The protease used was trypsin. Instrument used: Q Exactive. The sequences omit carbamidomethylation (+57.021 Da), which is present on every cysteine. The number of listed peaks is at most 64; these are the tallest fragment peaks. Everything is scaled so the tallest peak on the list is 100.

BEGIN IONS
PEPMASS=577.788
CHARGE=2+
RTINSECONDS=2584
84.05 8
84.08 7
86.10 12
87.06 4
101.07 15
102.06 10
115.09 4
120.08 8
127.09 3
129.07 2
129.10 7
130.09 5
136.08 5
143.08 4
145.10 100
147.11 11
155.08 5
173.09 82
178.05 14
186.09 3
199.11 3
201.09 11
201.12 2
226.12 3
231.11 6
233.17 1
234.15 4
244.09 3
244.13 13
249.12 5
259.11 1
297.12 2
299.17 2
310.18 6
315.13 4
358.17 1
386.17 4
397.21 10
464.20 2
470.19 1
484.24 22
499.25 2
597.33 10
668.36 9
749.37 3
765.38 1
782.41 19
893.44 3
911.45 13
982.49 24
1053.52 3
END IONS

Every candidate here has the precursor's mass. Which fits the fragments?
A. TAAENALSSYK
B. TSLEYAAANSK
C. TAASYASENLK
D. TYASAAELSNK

Answer: A

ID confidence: 99%
Fragment ions: 84.05 imm(E-H2O); 84.08 imm(K-NH3); 86.10 imm(L/I); 87.06 imm(N); 102.06 imm(E); 115.09 int. AA-CO; 129.10 y1-H2O; 130.09 y1-NH3; 136.08 imm(Y); 143.08 int. AA; 145.10 a2; 147.11 y1; 155.08 b2-H2O; 173.09 b2; 186.09 int. NA; 201.09 int. AE; 201.12 int. LS; 226.12 b3-H2O; 244.09 int. EN; 244.13 b3; 297.12 int. AEN-H2O; 299.17 int. NAL; 310.18 y2; 315.13 int. AEN; 386.17 int. AAEN; 397.21 y3; 470.19 b5-NH3; 484.24 y4; 597.33 y5; 668.36 y6; 765.38 y7-NH3; 782.41 y7; 893.44 y8-H2O; 911.45 y8; 982.49 y9; 1053.52 y10